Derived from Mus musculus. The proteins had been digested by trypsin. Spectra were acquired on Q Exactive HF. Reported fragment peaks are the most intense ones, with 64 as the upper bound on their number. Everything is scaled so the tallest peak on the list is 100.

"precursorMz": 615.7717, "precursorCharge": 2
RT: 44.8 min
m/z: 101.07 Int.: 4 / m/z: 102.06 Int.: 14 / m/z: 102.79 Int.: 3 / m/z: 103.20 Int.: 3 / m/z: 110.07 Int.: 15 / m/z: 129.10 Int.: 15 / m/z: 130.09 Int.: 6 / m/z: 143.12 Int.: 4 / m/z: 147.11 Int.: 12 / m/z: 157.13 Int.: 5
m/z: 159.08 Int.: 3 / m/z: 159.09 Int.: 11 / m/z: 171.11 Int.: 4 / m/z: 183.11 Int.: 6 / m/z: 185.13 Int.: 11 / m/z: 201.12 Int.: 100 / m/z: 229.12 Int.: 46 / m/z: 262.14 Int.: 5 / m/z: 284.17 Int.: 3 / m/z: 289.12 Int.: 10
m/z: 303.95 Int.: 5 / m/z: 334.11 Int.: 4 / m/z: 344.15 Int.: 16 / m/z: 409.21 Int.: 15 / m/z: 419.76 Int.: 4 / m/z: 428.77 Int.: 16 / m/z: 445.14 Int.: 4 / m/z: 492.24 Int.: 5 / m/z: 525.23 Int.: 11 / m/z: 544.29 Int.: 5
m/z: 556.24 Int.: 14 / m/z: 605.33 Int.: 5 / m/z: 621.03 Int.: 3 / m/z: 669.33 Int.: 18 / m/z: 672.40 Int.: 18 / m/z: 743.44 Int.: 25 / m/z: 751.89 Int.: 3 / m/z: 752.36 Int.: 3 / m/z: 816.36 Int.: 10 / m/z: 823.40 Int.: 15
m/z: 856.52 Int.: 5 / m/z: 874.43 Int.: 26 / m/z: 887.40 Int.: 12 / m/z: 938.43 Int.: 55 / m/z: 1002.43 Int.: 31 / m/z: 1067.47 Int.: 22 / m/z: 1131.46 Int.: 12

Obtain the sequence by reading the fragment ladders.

For precursor m/z 615.7717 and charge 2+: neutral mass 1229.529 Da.

With water plus a proton (19.018) as the starting point, the y ladder from the C-terminus reads:
y1 147.11: +128.09 = K
y2 262.14: +115.03 = D
y3 409.21: +147.07 = F
y4 556.24: +147.03 = M(+15.99)
y5 669.33: +113.09 = L/I
y6 816.36: +147.03 = M(+15.99)
y7 887.40: +71.04 = A
y8 1002.43: +115.03 = D
y9 1131.46: +129.03 = E
What remains between the final y ion and the whole peptide (MH+)? 99.08 = V

b-ion series, N-terminus onward, starting at 1.007 (a proton):
b2 229.12: +228.11 = tentatively D + L/I, or E + V, or M + P, order unknown
b3 344.15: +115.03 = D

The spectrum matches VEDAM[+15.9949]LM[+15.9949]FDK, whose calculated mass is 1229.531 Da. The steps do not tell L from I, so the letters chosen there are not shown by the ladders.

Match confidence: 99%
Matched peaks:
| m/z | ion |
|---|---|
| 102.06 | Imm-E |
| 129.10 | y1-H2O |
| 130.09 | y1-NH3 |
| 147.11 | y1 |
| 201.12 | a2 |
| 229.12 | b2 |
| 262.14 | y2 |
| 334.11 | internal DAM[+15.9949] |
| 344.15 | b3 |
| 409.21 | y3 |
| 492.24 | y4-CH4SO |
| 556.24 | y4 |
| 605.33 | y5-CH4SO |
| 669.33 | y5 |
| 752.36 | y6-CH4SO |
| 816.36 | y6 |
| 823.40 | y7-CH4SO |
| 887.40 | y7 |
| 938.43 | y8-CH4SO |
| 1002.43 | y8 |
| 1067.47 | y9-CH4SO |
| 1131.46 | y9 |